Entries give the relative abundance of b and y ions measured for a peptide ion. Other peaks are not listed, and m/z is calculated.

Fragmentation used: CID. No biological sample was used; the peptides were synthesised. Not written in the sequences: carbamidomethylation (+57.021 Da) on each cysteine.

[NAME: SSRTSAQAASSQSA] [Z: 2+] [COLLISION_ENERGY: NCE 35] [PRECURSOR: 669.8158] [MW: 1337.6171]
m/z,Relative,label
305.146,5,y_3
331.172,2,b_3
392.178,6,y_4
432.220,1,b_4
479.210,15,y_5
517.747,4,b_11++
519.252,5,b_5
550.247,26,y_6
581.776,42,b_12++
582.784,8,y_12++
590.289,49,b_6
621.284,18,y_7
625.292,100,b_13++
626.300,14,y_13++
718.348,13,b_7
749.342,11,y_8
789.385,61,b_8
820.380,2,y_9
860.422,32,b_9
907.412,2,y_10
947.454,23,b_10
1008.459,3,y_11
1034.486,14,b_11
1162.545,3,b_12
1164.560,2,y_12
//

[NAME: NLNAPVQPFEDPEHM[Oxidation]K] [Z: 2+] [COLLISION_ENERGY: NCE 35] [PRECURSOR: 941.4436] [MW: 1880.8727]
m/z,Relative,label
294.148,2,y_2
342.177,8,b_3
413.214,23,b_4
431.207,6,y_3
510.267,4,b_5
524.724,5,y_8++
560.250,2,y_4
609.336,8,b_6
637.280,2,y_10++
657.302,70,y_5
686.814,3,y_11++
735.340,49,y_12++
737.394,21,b_7
770.859,34,y_13++
772.329,21,y_6
794.873,2,b_14++
827.880,20,y_14++
834.447,2,b_8
868.391,7,b_15++
884.422,16,y_15++
901.372,34,y_7
981.515,3,b_9
1048.440,3,y_8
1110.558,9,b_10
1145.493,100,y_9
1225.585,38,b_11
1273.552,12,y_10
1322.638,1,b_12
1372.620,3,y_11
1451.680,6,b_13
1469.673,74,y_12
1540.710,7,y_13
1588.739,6,b_14
1654.753,2,y_14
//

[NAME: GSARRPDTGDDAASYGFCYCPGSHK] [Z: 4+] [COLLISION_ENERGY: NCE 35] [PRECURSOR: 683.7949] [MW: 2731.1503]
m/z,Relative,label
216.098,3,b_3
263.143,3,y_5++
284.172,3,y_2
313.180,15,b_6++
343.158,4,y_6++
370.694,15,b_7++
371.204,8,y_3
385.829,1,y_9+++
424.690,4,y_7++
428.225,5,y_4
453.208,4,b_14+++
459.190,4,y_11+++
488.201,1,y_12+++
504.705,19,y_8++
507.242,23,b_10++
511.880,4,y_13+++
525.278,42,y_5
526.569,12,b_16+++
528.300,3,b_5
535.559,1,y_14+++
564.755,19,b_11++
573.901,1,y_15+++
575.592,9,b_17+++
578.239,18,y_9++
600.274,9,b_12++
606.750,12,y_10++
612.243,18,y_16+++
625.353,3,b_6
628.936,8,b_18+++
631.251,7,y_17+++
635.792,34,b_13++
664.933,7,y_18+++
731.798,5,y_12++
736.634,3,b_20+++
740.380,8,b_7
760.840,27,b_15++
767.316,4,y_13++
768.985,3,b_21+++
787.992,4,b_22+++
789.351,100,b_16++
802.835,8,y_14++
817.003,22,b_23+++
839.694,5,y_22+++
841.427,89,b_8
848.372,47,y_7
860.348,5,y_15++
862.885,81,b_17++
892.384,3,y_24+++
898.449,9,b_9
917.862,4,y_16++
942.900,38,b_18++
996.896,8,y_18++
1008.403,23,y_8
1013.476,1,b_10
1024.432,15,b_19++
1104.447,16,b_20++
1155.471,5,y_9
1212.492,5,y_10
1225.000,1,b_23++
//

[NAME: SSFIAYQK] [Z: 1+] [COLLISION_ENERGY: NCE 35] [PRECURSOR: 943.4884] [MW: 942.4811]
m/z,Relative,label
275.171,12,y_2
322.140,13,b_3
435.224,23,b_4
438.235,100,y_3
506.261,53,b_5
509.272,98,y_4
622.356,44,y_5
669.324,60,b_6
769.424,45,y_6
797.383,23,b_7
856.456,6,y_7
//